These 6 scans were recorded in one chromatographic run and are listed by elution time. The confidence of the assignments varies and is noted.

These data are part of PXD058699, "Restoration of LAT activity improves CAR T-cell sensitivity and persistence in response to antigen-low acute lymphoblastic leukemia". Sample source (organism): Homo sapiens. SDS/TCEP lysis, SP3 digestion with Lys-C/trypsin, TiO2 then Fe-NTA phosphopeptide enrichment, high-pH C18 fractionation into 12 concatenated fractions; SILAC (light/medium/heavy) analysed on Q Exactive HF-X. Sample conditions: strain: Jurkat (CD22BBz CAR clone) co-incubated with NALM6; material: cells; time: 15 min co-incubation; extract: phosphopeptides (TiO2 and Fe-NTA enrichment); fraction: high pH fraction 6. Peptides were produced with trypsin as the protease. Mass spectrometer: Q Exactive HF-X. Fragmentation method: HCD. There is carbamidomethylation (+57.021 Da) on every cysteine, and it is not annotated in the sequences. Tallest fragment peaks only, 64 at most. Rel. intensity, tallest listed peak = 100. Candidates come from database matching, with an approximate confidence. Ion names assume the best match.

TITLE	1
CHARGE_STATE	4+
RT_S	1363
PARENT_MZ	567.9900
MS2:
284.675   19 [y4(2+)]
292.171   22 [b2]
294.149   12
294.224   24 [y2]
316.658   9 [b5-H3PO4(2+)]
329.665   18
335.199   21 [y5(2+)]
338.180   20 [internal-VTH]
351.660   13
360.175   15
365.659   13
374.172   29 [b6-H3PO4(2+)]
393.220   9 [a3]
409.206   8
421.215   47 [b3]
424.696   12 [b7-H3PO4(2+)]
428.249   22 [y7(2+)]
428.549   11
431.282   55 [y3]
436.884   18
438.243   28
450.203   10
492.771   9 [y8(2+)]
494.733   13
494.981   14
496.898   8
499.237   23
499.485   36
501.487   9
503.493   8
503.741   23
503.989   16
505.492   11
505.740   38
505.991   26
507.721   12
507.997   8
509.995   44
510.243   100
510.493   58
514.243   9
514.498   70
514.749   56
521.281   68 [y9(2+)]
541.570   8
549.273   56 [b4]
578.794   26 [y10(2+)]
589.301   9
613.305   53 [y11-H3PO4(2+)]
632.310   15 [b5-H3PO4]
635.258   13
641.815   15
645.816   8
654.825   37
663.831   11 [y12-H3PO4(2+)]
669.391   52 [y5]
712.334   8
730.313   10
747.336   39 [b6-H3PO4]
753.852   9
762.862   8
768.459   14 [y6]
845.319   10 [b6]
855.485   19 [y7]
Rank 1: R(+6)EEQT(ph)DTS(ph)DGESVTHHIR(+6)
Chance of being right: 95%
Next best: nothing close
Mass error: +2.7 ppm
Matched intensity: 44%
Backbone bonds with an ion: 13 of 17
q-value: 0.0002
Species: Homo sapiens
Neutral mass: 2267.931 Da

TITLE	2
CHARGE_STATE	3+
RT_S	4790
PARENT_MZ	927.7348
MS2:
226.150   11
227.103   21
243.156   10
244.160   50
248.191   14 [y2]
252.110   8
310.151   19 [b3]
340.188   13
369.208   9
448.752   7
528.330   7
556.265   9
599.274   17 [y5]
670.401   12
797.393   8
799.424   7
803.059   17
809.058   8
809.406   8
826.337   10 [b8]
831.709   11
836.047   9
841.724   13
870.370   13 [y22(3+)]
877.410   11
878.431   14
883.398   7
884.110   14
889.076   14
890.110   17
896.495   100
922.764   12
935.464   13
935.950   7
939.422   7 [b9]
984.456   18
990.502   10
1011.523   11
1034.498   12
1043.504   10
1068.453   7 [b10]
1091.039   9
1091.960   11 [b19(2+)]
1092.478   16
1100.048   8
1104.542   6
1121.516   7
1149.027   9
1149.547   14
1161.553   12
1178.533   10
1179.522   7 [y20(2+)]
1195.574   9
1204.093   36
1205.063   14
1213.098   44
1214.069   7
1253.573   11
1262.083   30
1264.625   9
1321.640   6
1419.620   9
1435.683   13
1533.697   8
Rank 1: TAHNSEADLEESFNEHELEPSS(ph)PK(+4)
Chance of being right: 45%
Next best: TAHNSEADLEESFNEHELEPS(ph)SPK(+4) 5%; other 50%
The doubt is over which residue is modified.
Neutral mass: 2780.183 Da

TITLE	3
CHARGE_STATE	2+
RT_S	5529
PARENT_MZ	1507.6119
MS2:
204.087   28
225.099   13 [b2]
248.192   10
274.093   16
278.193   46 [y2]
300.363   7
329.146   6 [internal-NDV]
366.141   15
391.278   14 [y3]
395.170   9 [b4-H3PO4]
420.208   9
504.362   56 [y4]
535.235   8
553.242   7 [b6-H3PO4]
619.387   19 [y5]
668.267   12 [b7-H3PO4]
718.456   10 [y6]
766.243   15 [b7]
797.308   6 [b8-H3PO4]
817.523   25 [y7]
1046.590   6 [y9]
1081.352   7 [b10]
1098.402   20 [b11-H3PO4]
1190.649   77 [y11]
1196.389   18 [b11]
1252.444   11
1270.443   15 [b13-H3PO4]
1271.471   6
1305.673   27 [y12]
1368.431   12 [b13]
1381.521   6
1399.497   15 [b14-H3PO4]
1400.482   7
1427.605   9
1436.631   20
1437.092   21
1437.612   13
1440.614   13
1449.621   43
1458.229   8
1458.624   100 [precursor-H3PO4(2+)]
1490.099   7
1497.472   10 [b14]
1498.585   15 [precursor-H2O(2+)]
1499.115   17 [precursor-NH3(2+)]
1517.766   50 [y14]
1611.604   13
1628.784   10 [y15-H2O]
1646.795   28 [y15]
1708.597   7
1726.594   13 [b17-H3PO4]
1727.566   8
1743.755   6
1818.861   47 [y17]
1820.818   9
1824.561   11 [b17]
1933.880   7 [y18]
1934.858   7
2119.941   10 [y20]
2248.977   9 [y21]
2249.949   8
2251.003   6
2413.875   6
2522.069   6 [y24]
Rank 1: HSTS(ph)GTDEGEDGDEPDDGSNDVVDLLPR(+6)
Chance of being right: 55%
Next best: HST(ph)SGTDEGEDGDEPDDGSNDVVDLLPR(+6) 25%; HSTSGT(ph)DEGEDGDEPDDGSNDVVDLLPR(+6) 10%; HS(ph)TSGTDEGEDGDEPDDGSNDVVDLLPR(+6) 5%
The doubt is over which residue is modified.
Species: Homo sapiens
Neutral mass: 3013.209 Da

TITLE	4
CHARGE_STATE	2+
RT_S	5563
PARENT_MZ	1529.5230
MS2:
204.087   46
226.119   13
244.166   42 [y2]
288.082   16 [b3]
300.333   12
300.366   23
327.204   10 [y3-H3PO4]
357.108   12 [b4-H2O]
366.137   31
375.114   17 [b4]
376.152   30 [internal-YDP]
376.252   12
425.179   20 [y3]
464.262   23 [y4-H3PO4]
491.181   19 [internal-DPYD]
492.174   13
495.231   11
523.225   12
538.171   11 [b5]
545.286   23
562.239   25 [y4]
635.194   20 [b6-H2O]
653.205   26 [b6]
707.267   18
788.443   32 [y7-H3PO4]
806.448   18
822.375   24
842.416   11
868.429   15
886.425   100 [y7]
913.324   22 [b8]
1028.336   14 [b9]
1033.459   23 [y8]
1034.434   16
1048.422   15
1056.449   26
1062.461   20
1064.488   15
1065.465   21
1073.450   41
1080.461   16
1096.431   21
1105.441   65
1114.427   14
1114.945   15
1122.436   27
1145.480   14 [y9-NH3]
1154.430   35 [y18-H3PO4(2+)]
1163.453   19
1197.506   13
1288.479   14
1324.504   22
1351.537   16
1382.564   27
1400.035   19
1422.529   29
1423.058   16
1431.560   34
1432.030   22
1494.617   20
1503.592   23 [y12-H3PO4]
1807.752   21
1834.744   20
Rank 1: DGDSYDPYDFS(ph)DT(ph)EEEM(ox)PQVHT(ph)PK
Chance of being right: 85%
Next best: other 15%
Mass error: +2.9 ppm
Matched intensity: 38%
Backbone bonds with an ion: 11 of 23
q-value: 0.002
Species: Homo sapiens
Neutral mass: 3057.031 Da

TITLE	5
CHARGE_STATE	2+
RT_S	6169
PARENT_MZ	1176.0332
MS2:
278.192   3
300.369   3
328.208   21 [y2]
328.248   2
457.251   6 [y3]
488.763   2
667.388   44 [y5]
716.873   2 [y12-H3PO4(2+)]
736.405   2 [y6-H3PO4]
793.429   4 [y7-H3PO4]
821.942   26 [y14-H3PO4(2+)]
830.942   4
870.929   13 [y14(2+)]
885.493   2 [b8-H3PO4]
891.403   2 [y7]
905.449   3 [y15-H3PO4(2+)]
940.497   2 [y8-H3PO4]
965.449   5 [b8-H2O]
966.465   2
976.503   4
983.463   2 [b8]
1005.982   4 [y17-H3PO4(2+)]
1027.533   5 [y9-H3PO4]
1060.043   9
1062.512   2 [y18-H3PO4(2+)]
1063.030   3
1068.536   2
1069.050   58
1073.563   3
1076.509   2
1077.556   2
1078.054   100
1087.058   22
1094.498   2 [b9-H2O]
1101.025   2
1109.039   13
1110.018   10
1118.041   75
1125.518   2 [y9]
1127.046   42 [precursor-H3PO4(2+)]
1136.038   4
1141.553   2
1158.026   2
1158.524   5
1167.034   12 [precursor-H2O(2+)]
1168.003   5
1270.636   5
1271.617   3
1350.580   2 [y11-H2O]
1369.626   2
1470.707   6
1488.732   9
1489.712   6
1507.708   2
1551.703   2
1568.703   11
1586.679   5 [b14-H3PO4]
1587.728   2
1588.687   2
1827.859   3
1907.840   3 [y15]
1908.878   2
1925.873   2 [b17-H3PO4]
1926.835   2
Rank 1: ELSNS(ph)PLR(+6)ENSFGS(ph)PLEFR(+6)
Chance of being right: 95%
Next best: nothing close
Mass error: +3.6 ppm
Matched intensity: 35%
Backbone bonds with an ion: 8 of 18
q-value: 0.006
Species: Homo sapiens
Neutral mass: 2350.052 Da

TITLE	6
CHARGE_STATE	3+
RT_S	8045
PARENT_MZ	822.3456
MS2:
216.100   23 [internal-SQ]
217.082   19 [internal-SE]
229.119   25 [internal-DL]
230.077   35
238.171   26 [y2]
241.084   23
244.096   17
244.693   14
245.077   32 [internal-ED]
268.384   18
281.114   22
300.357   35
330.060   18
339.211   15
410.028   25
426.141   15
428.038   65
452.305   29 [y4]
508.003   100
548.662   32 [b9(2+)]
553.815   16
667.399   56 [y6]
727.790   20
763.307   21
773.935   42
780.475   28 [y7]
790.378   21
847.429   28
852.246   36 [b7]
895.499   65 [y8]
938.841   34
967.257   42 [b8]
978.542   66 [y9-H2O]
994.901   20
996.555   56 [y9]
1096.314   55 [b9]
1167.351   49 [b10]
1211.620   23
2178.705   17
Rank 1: DSHS(ph)SEEDEASSQTDLSQTISK(+4)
Chance of being right: 35%
Next best: DSHSS(ph)EEDEASSQTDLSQTISK(+4) 30%; DS(ph)HSSEEDEASSQTDLSQTISK(+4) 30%
The doubt is over which residue is modified.
Species: Homo sapiens
Neutral mass: 2464.015 Da